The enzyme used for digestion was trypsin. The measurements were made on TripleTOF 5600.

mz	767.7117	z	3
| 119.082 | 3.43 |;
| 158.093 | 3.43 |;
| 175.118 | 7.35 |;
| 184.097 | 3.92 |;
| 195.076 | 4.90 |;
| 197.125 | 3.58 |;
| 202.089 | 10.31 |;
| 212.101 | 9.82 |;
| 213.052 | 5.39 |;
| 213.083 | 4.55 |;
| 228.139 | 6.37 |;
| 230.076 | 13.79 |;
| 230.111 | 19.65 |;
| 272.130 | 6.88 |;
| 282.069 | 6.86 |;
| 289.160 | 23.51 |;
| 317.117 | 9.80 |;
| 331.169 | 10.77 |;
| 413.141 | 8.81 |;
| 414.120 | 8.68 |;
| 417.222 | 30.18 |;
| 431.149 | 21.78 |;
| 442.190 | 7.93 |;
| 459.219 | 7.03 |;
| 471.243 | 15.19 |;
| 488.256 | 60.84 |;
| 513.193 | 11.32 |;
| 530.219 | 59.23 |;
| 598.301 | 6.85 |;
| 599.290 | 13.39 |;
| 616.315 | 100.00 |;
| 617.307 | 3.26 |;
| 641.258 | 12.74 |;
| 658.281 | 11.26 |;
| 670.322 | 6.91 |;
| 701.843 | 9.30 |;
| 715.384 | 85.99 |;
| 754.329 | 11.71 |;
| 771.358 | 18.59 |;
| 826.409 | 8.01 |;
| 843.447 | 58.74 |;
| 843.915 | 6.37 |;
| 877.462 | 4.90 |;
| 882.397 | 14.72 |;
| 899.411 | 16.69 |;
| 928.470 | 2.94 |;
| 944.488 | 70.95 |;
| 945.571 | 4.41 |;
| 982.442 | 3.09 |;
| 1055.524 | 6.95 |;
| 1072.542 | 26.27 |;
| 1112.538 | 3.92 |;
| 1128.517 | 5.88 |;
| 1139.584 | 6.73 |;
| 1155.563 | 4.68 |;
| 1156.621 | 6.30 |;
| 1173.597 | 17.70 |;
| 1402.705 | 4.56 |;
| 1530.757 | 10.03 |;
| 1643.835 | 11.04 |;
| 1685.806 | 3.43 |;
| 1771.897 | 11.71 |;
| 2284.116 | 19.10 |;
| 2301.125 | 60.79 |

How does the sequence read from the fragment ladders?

From precursor m/z 767.7117 and charge 3+, the neutral mass comes to 2300.113 Da.

Series: y; read from: C-terminus; start: water plus a proton (19.018):
y1 175.118: +156.100 = R
y2 289.160: +114.042 = N
y3 417.222: +128.062 = Q
y4 488.256: +71.034 = A
y5 616.315: +128.059 = Q
y6 715.384: +99.069 = V
y7 843.447: +128.063 = Q
y8 944.488: +101.041 = T
y9 1072.542: +128.054 = Q
y10 1173.597: +101.055 = T
y12 1402.705: +229.108 = tentatively Q + T, order unknown
y13 1530.757: +128.052 = Q
y14 1643.835: +113.078 = L/I
y15 1771.897: +128.062 = Q
From the last y ion to the whole peptide (MH+): 529.22 = a gap that this step does not resolve

The b ladder begins at 1.007 (a proton) and is read from the N-terminus:
b2 230.076: +229.069 = tentatively D + N, order unknown
b4 431.149: +201.073 = tentatively N + S, order unknown
b5 530.219: +99.070 = V
b6 658.281: +128.062 = Q
b7 771.358: +113.077 = L/I
b8 899.411: +128.053 = Q
b10 1128.517: +229.106 = tentatively Q + T, order unknown
b(n) 1685.806: +557.289 = a gap that this step does not resolve

That gives [229.069][201.073]VQLQ[229.106]TQTQVQAQNR; these steps do not settle the rest. Any L could be I.

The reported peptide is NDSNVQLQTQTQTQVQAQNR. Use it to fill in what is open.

229.069 Da is ND, whose residues add up to 229.070.
201.073 Da is SN, whose residues add up to 201.075.
229.106 Da is TQ, whose residues add up to 229.106.
Calculated mass 2300.111 Da; observed 2300.113 Da.

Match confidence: firm
Matched peaks:
y1-NH3	158.093
y1	175.118
internal-QT-H2O	212.101
b2-NH3	213.052
b2	230.076
internal-QT	230.111
y2-NH3	272.130
y2	289.160
b4-H2O	413.141
b4-NH3	414.120
y3	417.222
b4	431.149
internal-QTQT	459.219
y4	488.256
b5-NH3	513.193
b5	530.219
y5-NH3	599.290
y5	616.315
b6-NH3	641.258
b6	658.281
y12 2+	701.843
y6	715.384
b7-NH3	754.329
b7	771.358
y7-NH3	826.409
y7	843.447
y15-H2O 2+	877.462
b8-NH3	882.397
b8	899.411
y8	944.488
b9-H2O	982.442
y9-NH3	1055.524
y9	1072.542
b10	1128.517
y10	1173.597
y12	1402.705
y13	1530.757
y14	1643.835
b15	1685.806
y15	1771.897